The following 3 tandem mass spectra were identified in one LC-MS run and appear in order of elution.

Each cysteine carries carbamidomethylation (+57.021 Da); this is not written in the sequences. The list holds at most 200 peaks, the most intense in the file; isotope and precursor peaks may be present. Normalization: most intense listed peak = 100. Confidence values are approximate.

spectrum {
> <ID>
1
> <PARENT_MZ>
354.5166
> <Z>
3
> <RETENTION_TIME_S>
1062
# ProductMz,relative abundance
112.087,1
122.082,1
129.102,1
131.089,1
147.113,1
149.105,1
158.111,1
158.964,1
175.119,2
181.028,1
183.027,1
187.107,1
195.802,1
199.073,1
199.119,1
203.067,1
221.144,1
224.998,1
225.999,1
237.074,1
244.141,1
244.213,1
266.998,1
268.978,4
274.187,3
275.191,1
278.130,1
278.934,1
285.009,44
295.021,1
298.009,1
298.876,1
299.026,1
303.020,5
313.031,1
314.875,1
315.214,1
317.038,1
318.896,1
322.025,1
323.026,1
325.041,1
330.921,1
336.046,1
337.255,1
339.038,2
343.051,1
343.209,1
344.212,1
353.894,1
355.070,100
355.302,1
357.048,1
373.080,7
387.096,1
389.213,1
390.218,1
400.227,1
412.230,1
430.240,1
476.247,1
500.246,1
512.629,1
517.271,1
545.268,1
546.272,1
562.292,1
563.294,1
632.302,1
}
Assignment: RSVSDQDVR [90%]
Monoisotopic mass: 1060.5261 Da; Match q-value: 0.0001
Peaks accounted for: 274.187 [y2] | 175.119 [y1] | 343.209 [b3] | 389.213 [y3] | 412.230 [b4-18] | 315.214 [a3] | 244.141 [b2] | 500.246 [y4-17] | 545.268 [b5] | 430.240 [b4] | 517.271 [y4] | 275.191 [y2 M+1] | 632.302 [y5] | 390.218 [y3 M+1] | 112.087 [imm(R-17)] | 546.272 [b5 M+1] | 344.212 [b3 M+1]

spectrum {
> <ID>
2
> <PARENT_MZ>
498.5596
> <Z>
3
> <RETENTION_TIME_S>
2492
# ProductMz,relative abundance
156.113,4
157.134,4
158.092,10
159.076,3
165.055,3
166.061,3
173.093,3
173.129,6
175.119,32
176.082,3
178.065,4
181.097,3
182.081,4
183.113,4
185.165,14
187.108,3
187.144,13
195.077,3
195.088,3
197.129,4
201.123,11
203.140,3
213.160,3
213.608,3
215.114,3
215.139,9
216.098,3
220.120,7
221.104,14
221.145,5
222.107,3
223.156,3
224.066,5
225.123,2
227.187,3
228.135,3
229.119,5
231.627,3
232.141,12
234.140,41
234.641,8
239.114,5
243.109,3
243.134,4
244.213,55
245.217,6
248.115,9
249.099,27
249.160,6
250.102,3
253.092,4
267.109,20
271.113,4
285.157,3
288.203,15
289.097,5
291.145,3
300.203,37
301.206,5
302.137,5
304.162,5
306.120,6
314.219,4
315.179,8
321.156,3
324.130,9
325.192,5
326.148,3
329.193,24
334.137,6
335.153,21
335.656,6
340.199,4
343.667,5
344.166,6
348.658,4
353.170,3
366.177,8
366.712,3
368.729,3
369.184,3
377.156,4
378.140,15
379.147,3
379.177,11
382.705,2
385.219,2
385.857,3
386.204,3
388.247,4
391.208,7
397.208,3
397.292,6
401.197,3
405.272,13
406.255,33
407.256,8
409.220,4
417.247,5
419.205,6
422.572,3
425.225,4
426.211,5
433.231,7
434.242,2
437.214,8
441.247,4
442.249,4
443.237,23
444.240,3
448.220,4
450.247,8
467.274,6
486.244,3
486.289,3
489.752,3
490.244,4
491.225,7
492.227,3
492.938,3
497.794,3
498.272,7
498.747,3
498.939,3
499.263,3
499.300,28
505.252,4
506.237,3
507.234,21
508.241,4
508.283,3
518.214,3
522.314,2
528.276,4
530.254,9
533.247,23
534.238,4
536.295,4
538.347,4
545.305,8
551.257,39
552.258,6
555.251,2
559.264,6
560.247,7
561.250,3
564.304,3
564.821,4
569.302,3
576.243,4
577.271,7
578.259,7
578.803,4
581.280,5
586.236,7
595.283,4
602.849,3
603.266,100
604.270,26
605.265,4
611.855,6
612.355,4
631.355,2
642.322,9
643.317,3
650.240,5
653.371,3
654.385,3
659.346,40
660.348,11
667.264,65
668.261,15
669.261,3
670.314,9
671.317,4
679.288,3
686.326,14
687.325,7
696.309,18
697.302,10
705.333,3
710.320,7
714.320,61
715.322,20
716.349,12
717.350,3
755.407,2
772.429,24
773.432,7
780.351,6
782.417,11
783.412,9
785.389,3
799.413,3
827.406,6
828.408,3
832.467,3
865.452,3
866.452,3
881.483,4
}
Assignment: EHGLNYLCQM[Oxidation]GR [99%]
Monoisotopic mass: 1492.6551 Da; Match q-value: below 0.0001
Peaks accounted for: 603.266 [y5-64] | 667.264 [y5] | 714.320 [b6] | 551.257 [b5] | 175.119 [y1] | 249.099 [b2-18] | 604.270 [y5-64 M+1] | 443.237 [y4-64] | 533.247 [b5-18] | 507.234 [y4] | 715.322 [b6 M+1] | 267.109 [b2] | 696.309 [b6-18] | 668.261 [y5 M+1] | 686.326 [a6] | 716.349 [y6-64] | 232.141 [y2] | 379.177 [y3] | 158.092 [y1-17] | 324.130 [b3] | 315.179 [y3-64] | 437.214 [b4] | 687.325 [a6 M+1] | 827.406 [b7] | 334.137 [y5^2] | 306.120 [b3-18] | 780.351 [y6] | 419.205 [b4-18] | 552.258 [b5 M+1] | 239.114 [a2] | 650.240 [y5-17] | 302.137 [y5-64^2] | 508.241 [y4 M+1] | 448.220 [GLNY internal] | 409.220 [a4] | 348.658 [b6-18^2] | 444.240 [y4-64 M+1] | 828.408 [b7 M+1] | 250.102 [b2-18 M+1] | 215.114 [y2-17] | 799.413 [a7] | 717.350 [y6-64 M+1] | 285.157 [GLN internal] | 669.261 [y5 M+2]

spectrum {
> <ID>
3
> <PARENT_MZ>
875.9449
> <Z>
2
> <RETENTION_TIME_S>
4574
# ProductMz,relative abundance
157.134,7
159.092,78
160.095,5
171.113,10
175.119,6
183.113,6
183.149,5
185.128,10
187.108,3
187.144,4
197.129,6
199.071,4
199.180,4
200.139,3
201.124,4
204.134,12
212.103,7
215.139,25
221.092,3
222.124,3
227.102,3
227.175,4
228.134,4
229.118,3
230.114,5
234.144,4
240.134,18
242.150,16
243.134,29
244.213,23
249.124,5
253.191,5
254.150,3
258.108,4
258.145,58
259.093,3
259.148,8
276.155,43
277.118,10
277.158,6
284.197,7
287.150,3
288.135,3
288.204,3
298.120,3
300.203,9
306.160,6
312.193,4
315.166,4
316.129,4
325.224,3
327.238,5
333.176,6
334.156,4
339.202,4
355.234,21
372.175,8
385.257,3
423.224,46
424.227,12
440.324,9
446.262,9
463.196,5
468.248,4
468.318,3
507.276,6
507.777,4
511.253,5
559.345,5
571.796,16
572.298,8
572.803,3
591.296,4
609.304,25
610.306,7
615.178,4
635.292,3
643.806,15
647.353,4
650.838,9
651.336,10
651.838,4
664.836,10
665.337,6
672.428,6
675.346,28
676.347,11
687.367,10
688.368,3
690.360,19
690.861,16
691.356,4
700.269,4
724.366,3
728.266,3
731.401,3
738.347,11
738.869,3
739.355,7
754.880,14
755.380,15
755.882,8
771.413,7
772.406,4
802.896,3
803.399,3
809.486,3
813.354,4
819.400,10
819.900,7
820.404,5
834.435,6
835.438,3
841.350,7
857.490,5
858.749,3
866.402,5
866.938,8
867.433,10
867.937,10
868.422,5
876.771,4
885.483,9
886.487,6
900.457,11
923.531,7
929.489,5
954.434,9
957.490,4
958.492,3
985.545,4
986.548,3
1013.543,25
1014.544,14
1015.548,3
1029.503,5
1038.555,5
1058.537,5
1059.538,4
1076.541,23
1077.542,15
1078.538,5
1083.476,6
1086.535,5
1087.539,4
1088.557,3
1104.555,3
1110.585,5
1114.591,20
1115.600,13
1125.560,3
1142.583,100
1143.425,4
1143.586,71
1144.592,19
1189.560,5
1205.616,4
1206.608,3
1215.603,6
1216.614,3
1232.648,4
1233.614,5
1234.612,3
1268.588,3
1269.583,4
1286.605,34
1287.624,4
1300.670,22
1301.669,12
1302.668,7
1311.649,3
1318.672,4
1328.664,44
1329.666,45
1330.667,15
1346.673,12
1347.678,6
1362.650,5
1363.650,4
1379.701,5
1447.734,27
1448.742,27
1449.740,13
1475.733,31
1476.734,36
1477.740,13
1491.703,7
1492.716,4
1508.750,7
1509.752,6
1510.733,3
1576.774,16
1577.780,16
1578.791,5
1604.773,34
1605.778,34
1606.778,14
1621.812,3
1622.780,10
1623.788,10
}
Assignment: IEEFRPLQEWFEK [99%]
Monoisotopic mass: 1749.8726 Da; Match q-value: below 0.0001
Peaks accounted for: 1142.583 [b9] | 159.092 [imm(W)] | 1143.586 [b9 M+1] | 258.145 [y2-18] | 423.224 [y3] | 1329.666 [b10 M+1] | 1328.664 [b10] | 276.155 [y2] | 1476.734 [b11 M+1] | 1605.778 [b12 M+1] | 1604.773 [b12] | 1475.733 [b11] | 243.134 [b2] | 675.346 [b5] | 1447.734 [a11] | 1448.742 [a11 M+1] | 1013.543 [b8] | 609.304 [y4] | 215.139 [a2] | 1076.541 [y8] | 1300.670 [a10] | 1114.591 [a9] | 690.360 [y10^2] | 1144.592 [b9 M+2] | 571.796 [b9^2] | 690.861 [y10^2 M+1] | 1576.774 [a12] | 242.150 [LQ internal] | 1577.780 [a12 M+1] | 1330.667 [b10 M+2] | 1077.542 [y8 M+1] | 755.380 [y11^2 M+1] | 1014.544 [b8 M+1] | 1606.778 [b12 M+2] | 754.880 [y11^2] | 1477.740 [b11 M+2] | 1115.600 [a9 M+1] | 1449.740 [a11 M+2] | 1301.669 [a10 M+1] | 424.227 [y3 M+1] | 676.347 [b5 M+1] | 738.347 [y5] | 277.118 [EF internal] | 819.400 [y12^2] | 664.836 [b10^2] | 867.433 [prec-17^2] | 867.937 [prec-17^2 M+1] | 885.483 [b7] | 372.175 [b3] | 572.298 [b9^2 M+1] | 259.148 [y2-18 M+1] | 755.882 [y11^2 M+2] | 866.938 [prec-18^2] | 739.355 [y5 M+1] | 610.306 [y4 M+1] | 819.900 [y12^2 M+1] | 1302.668 [a10 M+2] | 1508.750 [y11] | 886.487 [b7 M+1] | 306.160 [WF-28 internal] | 507.276 [b8^2] | 277.158 [y2 M+1] | 665.337 [b10^2 M+1] | 1509.752 [y11 M+1] | 160.095 [imm(W) M+1] | 249.124 [EF-28 internal] | 857.490 [a7] | 1578.791 [a12 M+2] | 866.402 [y6] | 1379.701 [y10] | 230.114 [QE-28 internal] | 1078.538 [y8 M+2] | 463.196 [EWF internal] | 820.404 [y12^2 M+2] | 1058.537 [y8-18] | 985.545 [a8] | 316.129 [EW internal] | 772.406 [b6] | 339.202 [PLQ internal] | 258.108 [QE internal] | 468.248 [PLQE internal] | 1059.538 [y8-18 M+1] | 691.356 [y10^2 M+2] | 507.777 [b8^2 M+1] | 1232.648 [y9] | 647.353 [a5] | 591.296 [y4-18] | 334.156 [WF internal] | 1015.548 [b8 M+2] | 803.399 [b12^2 M+1] | 1125.560 [b9-17] | 572.803 [b9^2 M+2] | 802.896 [b12^2] | 298.120 [EW-18 internal] | 259.093 [EE internal] | 986.548 [a8 M+1] | 288.135 [EW-28 internal]

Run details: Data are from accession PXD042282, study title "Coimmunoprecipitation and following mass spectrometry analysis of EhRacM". Source species: Entamoeba histolytica HM-1:IMSS. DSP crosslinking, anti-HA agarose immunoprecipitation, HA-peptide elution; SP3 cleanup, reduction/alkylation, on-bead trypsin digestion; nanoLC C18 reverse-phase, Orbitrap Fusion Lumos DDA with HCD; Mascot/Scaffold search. Experimental condition: strain: HM-1:IMSS; material: trophozoites; genotype: HA-EhRacM overexpression; treatment: DSP crosslinking; medium: BIS medium; extract: anti-HA co-immunoprecipitation eluate. The proteins were cleaved with trypsin. Spectra were acquired on Orbitrap Fusion Lumos.